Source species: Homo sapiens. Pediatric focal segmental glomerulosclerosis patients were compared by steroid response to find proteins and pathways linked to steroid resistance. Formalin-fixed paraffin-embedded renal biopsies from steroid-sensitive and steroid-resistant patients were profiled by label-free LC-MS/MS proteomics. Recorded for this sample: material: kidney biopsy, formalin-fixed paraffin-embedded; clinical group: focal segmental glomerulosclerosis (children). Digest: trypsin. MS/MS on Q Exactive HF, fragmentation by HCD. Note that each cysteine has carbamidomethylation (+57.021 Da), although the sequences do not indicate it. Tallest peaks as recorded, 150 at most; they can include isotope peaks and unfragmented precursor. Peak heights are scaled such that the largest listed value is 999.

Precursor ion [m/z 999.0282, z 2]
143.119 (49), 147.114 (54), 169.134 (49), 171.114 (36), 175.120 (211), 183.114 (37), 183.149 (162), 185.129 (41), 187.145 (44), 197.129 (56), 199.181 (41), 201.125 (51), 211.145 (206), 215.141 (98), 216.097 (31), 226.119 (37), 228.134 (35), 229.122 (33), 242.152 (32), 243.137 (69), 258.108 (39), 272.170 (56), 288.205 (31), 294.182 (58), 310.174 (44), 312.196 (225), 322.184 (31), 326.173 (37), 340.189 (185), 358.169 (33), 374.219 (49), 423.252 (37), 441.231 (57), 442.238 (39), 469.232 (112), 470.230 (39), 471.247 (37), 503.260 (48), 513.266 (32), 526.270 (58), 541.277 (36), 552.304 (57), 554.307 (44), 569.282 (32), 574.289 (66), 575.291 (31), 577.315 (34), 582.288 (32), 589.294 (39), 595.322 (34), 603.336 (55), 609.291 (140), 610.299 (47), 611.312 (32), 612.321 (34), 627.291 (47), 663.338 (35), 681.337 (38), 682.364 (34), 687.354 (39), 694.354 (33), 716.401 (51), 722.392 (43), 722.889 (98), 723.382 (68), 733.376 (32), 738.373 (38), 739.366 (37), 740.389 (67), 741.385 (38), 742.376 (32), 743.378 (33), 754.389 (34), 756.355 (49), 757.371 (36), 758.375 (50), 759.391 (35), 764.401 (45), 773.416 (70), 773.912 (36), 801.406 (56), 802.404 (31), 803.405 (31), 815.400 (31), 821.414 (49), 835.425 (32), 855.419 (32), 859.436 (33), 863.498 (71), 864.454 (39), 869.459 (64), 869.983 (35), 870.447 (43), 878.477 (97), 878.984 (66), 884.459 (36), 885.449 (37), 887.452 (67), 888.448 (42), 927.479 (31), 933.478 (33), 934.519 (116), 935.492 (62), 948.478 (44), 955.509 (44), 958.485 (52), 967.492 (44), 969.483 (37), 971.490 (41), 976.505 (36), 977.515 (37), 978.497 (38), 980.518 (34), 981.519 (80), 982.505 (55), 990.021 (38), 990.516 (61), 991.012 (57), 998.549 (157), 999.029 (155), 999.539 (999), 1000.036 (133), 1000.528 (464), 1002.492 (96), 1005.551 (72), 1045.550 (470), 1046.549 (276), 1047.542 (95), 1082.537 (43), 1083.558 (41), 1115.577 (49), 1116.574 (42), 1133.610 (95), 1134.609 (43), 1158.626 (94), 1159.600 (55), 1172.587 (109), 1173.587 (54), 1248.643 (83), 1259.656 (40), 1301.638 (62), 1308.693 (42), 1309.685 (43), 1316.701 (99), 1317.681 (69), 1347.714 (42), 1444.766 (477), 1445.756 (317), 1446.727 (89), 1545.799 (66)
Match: [Formyl]-IAPLEEGTLPFNLAEAQR
P(correct): 0.80
Other candidates: something unlisted (0.20)
Observed mass: 1996.042 Da
Fragment assignments: 175.120 y(1) | 185.129 a(2) | 310.174 b(3) | 340.189 internal PLE | 374.219 y(3) | 423.252 b(4) | 469.232 internal PLEE | 503.260 y(4) | 552.304 b(5) | 574.289 y(5) | 575.291 y(5) M+1 | 663.338 b(6)-H2O | 681.337 b(6) | 738.373 b(7) | 801.406 y(7) | 802.404 y(7) M+1 | 803.405 y(7) M+2 | 821.414 b(8)-H2O | 835.425 y(15)-H2O(2+) | 884.459 y(16)-NH3(2+) | 948.478 y(8) | 990.021 parent-H2O(2+) | 990.516 parent-NH3(2+) | 991.012 parent-NH3(2+) M+1 | 1045.550 y(9) | 1046.549 y(9) M+1 | 1158.626 y(10) | 1259.656 y(11) | 1316.701 y(12)